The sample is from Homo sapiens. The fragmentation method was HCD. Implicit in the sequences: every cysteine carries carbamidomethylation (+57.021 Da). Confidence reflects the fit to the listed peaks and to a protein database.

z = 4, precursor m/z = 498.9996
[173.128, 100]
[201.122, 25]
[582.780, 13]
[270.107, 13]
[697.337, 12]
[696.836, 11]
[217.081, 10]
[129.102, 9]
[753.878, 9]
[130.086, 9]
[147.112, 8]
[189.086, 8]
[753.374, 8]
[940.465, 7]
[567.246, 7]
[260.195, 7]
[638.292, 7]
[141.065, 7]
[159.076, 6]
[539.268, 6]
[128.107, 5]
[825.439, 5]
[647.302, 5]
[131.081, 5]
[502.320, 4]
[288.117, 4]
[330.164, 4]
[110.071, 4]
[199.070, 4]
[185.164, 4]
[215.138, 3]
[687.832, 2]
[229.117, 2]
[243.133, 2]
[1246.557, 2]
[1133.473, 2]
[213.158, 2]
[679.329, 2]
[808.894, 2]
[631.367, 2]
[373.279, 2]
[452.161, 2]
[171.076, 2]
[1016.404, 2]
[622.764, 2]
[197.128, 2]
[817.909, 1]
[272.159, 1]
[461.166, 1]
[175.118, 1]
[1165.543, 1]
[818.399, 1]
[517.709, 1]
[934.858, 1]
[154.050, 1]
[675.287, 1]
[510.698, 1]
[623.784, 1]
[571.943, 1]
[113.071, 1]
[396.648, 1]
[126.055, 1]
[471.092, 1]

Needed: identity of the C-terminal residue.
It is lysine (K).

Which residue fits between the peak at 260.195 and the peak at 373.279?
The gap comes to 113.084. The residue that fits is leucine or isoleucine (L/I), residue mass 113.084.

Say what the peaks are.
a2 = 173.13, b2 = 201.12, y10^2 = 582.78, int(ASE-18) = 270.11, y12^2 isotope = 697.34, y12^2 = 696.84, int(SE) = 217.08, y1-18 = 129.10, y13^2 isotope = 753.88, y1-17 = 130.09, y1 = 147.11, int(SE-28) = 189.09, y13^2 = 753.37, y8 = 940.47, y2 = 260.20, y11-18^2 = 638.29, int(AS-18) = 141.07, int(AS) = 159.08, y9^2 = 539.27, y7 = 825.44, y11^2 = 647.30, int(AS-28) = 131.08, y4 = 502.32, int(ASE) = 288.12, int(SEL) = 330.16, imm H = 110.07, int(SE-18) = 199.07, int(LV-28) = 185.16, int(EL-28) = 215.14, y12-18^2 = 687.83, int(VE) = 229.12, int(EL) = 243.13, int(LV) = 213.16, y14-18^2 = 808.89, y5 = 631.37, y3 = 373.28, y14^2 = 817.91, b3 = 272.16

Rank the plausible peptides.
- SLASELVESHDGHEEIIK 99%

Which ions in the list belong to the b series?
b2 and b3.

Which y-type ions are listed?
y1, y2, y3, y4, y5, y7, y8, y9, y10, y11, y12, y13 and y14.